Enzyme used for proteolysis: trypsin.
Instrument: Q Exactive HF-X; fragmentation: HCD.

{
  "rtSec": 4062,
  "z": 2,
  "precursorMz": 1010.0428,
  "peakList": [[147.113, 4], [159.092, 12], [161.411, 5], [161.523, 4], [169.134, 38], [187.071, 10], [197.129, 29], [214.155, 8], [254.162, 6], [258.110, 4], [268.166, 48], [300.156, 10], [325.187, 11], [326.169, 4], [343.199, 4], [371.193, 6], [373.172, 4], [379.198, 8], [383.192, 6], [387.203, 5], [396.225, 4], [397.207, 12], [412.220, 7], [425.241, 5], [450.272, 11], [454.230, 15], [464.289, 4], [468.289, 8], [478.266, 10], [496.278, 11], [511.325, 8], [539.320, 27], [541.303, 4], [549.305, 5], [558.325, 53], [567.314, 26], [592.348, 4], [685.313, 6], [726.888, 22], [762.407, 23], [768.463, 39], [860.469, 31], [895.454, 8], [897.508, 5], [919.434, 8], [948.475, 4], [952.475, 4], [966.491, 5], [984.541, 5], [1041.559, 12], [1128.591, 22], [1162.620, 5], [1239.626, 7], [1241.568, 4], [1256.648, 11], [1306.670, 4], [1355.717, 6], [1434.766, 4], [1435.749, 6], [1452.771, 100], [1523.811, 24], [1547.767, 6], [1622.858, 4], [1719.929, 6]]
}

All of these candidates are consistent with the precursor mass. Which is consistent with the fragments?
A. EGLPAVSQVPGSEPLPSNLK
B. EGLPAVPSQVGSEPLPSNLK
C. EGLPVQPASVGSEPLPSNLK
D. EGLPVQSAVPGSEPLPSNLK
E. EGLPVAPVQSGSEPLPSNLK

Candidate E. The matched b and y ions number 15 for A, 16 for B, 15 for C, 15 for D and 20 for E.

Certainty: 0.99
Annotated peaks: y1 +K = 147.113, y5 = 558.325, y7 +PL = 768.463, y8 +E = 897.508, y9 +S = 984.541, y10 +G = 1041.559, y11 +S = 1128.591, y12 +Q = 1256.648, y13 +V = 1355.717, y14 +P = 1452.771, y14 2+ = 726.888, y15 +A = 1523.811, y15 2+ = 762.407, y17 +PV = 1719.929, y17 2+ = 860.469, b2 +EG = 187.071, b3 +L = 300.156, b4 +P = 397.207, b5 +V = 496.278, b6 +A = 567.314, y5-NH3 = 541.303, y12-NH3 = 1239.626, y14-H2O = 1434.766, y14-NH3 = 1435.749, b4-H2O = 379.198, b5-H2O = 478.266, b6-H2O = 549.305, a6 = 539.320, int PV-CO = 169.134, int PV = 197.129, int GLP = 268.166, int PVQ = 325.187, int APVQ = 396.225, int PVQS = 412.220, int PVAPV = 464.289, int PVAPVQ = 592.348